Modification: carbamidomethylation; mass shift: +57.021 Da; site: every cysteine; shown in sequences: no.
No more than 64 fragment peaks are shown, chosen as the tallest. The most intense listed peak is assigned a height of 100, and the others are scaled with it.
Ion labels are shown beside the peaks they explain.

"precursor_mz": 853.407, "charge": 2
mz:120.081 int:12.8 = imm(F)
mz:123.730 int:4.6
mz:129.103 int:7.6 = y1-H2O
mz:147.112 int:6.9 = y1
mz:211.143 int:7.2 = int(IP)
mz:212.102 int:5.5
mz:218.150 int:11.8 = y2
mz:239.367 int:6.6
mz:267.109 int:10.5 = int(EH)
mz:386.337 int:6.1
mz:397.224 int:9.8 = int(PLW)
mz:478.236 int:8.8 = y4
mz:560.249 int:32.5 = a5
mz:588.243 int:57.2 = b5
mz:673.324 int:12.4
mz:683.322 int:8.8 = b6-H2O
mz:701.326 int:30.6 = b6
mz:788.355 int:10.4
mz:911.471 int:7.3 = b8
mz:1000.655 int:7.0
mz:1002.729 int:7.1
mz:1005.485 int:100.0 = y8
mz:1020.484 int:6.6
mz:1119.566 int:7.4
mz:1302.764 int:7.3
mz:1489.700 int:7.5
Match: SSFEHIPLWMMEAK
Assignment confidence: fairly high
Mods: none | Molecular formula: C78H116N18O21S2 | Calculated mass: 1704.8004 Da | Cleavages seen: 6 of 13 | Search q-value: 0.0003 | Precursor neutral mass: 1704.799 Da | Order not shown by the fragments: S1-H5, P7-L8, W9-M10, M11-E12

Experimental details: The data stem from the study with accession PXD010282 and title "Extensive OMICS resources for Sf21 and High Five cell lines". The study covers Spodoptera frugiperda and Trichoplusia ni. Conditions of this sample: strain: High Five; material: cells; extract: tryptic peptides, high pH reversed-phase prefractionated; method: MaxQuant Andromeda peak list, HCD FTMS. Protein digestion was performed with trypsin. These are deconvoluted peaks, so an ion of higher charge, the precursor included, can appear at its 1+ m/z.